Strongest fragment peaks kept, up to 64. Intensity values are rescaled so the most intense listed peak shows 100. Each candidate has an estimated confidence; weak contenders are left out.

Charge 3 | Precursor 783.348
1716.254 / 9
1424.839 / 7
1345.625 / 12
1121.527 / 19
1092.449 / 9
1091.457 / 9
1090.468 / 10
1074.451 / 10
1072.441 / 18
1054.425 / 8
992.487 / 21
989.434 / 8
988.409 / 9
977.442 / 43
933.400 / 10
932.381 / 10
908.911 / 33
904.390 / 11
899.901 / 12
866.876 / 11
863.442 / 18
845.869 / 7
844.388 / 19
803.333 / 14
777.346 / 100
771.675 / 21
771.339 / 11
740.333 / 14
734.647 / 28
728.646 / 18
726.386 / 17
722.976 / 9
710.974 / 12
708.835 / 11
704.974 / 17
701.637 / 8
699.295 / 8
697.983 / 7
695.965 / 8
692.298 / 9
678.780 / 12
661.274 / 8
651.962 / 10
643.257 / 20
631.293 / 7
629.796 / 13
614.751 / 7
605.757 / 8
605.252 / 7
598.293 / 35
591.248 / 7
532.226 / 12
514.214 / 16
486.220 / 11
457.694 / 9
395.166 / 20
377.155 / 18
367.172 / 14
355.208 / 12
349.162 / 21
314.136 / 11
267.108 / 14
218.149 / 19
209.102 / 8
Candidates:
- EAGHHEAAEASHEEHKGGEHAK: 99%
Modifications: none; Chemical formula: C96H142N34O36; Calculated mass: 2347.0326 Da; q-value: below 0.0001; Protein: Quinol:cytochrome C oxidoreductase (Fjoh_1639, A5FJE2); Organism: Flavobacterium johnsoniae; Order not shown by the fragments: A2-H4, G18-E19, A21-K22
Marked peaks:
1716.254 / 9 n/a
1424.839 / 7 n/a
1345.625 / 12 y12
1121.527 / 19 y10
1092.449 / 9 b21-H2O²⁺
1091.457 / 9 n/a
1090.468 / 10 n/a
1074.451 / 10 n/a
1072.441 / 18 b11-H2O
1054.425 / 8 n/a
992.487 / 21 y9
989.434 / 8 n/a
988.409 / 9 b19-H2O²⁺
977.442 / 43 y18²⁺
933.400 / 10 n/a
932.381 / 10 b9
908.911 / 33 y17²⁺
904.390 / 11 b17²⁺
899.901 / 12 y17-H2O²⁺
866.876 / 11 b16-H2O²⁺
863.442 / 18 y8
845.869 / 7 n/a
844.388 / 19 y16²⁺
803.333 / 14 b8
777.346 / 100 precursor-H2O³⁺
771.675 / 21 n/a
771.339 / 11 n/a
740.333 / 14 y21³⁺
734.647 / 28 n/a
728.646 / 18 n/a
726.386 / 17 y7
722.976 / 9 n/a
710.974 / 12 n/a
708.835 / 11 y13²⁺
704.974 / 17 n/a
701.637 / 8 n/a
699.295 / 8 n/a
697.983 / 7 n/a
695.965 / 8 n/a
692.298 / 9 n/a
678.780 / 12 b13²⁺
661.274 / 8 b6
651.962 / 10 n/a
643.257 / 20 b6-H2O
631.293 / 7 n/a
629.796 / 13 y11²⁺
614.751 / 7 n/a
605.757 / 8 b12-H2O²⁺+i
605.252 / 7 b12-H2O²⁺
598.293 / 35 y6
591.248 / 7 n/a
532.226 / 12 b5
514.214 / 16 b5-H2O
486.220 / 11 n/a
457.694 / 9 b9-H2O²⁺
395.166 / 20 b4
377.155 / 18 b4-H2O
367.172 / 14 a4
355.208 / 12 y3
349.162 / 21 n/a
314.136 / 11 n/a
267.108 / 14 int HE
218.149 / 19 y2
209.102 / 8 int HA

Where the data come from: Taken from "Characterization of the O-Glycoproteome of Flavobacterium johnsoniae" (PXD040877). This sample is of Flavobacterium johnsoniae UW101 origin. Sample details: strain: UW101; extract: SDS-PAGE gel bands, trypsin digest. The digest was prepared with trypsin. Analysis was carried out on Orbitrap Fusion Lumos.